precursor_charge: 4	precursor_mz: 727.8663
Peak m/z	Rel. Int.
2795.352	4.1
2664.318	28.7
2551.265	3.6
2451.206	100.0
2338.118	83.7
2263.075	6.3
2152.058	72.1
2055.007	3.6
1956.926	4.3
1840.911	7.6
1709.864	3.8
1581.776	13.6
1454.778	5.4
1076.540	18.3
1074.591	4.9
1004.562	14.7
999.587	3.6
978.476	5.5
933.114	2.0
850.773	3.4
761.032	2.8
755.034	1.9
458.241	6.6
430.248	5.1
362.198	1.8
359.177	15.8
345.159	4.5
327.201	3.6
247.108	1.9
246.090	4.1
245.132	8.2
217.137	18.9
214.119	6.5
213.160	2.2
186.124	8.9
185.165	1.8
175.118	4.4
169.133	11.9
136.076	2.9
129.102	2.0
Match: IMNVLGEPVDMKGEIGEEERWAIHR [0.99]
PTMs: none
Calculated mass: 2907.4371 Da
Precursor mass error: -0.4 ppm
Labelled peaks:
mz,ion
175.12,y1
1581.78,y13
1709.86,y14
1840.91,y15
978.48,y16(2+)
2055.01,y17
2152.06,y18
1076.54,y18(2+)
761.03,y19(3+)
2338.12,y20
2451.21,y21
850.77,y22(3+)
2664.32,y23
2795.35,y24
245.13,b2
359.18,b3
458.24,b4
2263.08,y19-18
217.14,a2
430.25,a4
185.17,int. VL-28
186.12,int. KG
213.16,int. VL
214.12,int. NV
246.09,int. MN
327.20,int. NVL
345.16,int. MNV

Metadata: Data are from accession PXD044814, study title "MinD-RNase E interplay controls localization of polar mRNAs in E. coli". Species: Escherichia coli. Sample conditions: strain: chi1488 (minicell-producing); material: minicells (cell poles); extract: anti-GFP pull-down of MS2-GFP-bound RNA, on-bead tryptic digest. The peptides result from digestion with trypsin. Data were collected on Q Exactive Plus. Multiply charged fragments may be listed at their singly charged m/z, since the data were charge-deconvoluted.